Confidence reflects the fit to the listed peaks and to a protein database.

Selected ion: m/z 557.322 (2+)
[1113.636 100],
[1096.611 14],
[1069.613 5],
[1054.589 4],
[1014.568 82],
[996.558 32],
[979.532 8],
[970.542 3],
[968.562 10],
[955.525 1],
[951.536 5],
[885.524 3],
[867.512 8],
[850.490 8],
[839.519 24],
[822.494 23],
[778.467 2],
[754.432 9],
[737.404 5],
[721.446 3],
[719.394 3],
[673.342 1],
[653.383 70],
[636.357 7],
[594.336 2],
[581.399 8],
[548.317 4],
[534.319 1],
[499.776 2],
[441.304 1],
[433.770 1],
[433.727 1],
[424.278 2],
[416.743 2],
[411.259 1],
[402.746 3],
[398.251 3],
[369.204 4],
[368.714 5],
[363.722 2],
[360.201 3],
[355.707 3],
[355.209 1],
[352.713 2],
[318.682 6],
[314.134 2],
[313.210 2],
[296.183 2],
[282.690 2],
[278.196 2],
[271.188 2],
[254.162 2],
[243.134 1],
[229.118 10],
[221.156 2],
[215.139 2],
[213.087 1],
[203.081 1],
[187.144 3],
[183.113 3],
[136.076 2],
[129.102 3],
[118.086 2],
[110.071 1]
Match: RRKPDTIEV
Reliability: 99%
Could also be: none
Calculated mass: 1112.6302 Da | Share of listed intensity explained: 60% | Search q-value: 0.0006
Peaks accounted for: 118.086 is y(1), 229.118 is y(2)-H2O, 296.183 is b(2)-NH3, 313.210 is b(2), 314.134 is int. PDT, 318.682 is b(5)-NH3(2+), 368.714 is b(6)-H2O(2+), 369.204 is b(6)-NH3(2+), 424.278 is b(3)-NH3, 441.304 is b(3), 548.317 is precursor-H2O(2+), 636.357 is b(5)-NH3, 653.383 is b(5), 673.342 is y(6), 737.404 is b(6)-NH3, 754.432 is b(6), 839.519 is a(7), 850.490 is b(7)-NH3, 867.512 is b(7), 968.562 is a(8), 979.532 is b(8)-NH3, 996.558 is b(8), 1113.636 is precursor

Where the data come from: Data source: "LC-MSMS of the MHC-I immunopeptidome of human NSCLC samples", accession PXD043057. Organism: Homo sapiens. Conditions of this sample: material: lung tumor tissue; clinical group: non-small cell lung carcinoma; extract: MHC class I immunoprecipitation (W6/32), eluted peptides. The analysis was done without digesting the sample with a protease. MS/MS acquired on orbitrap.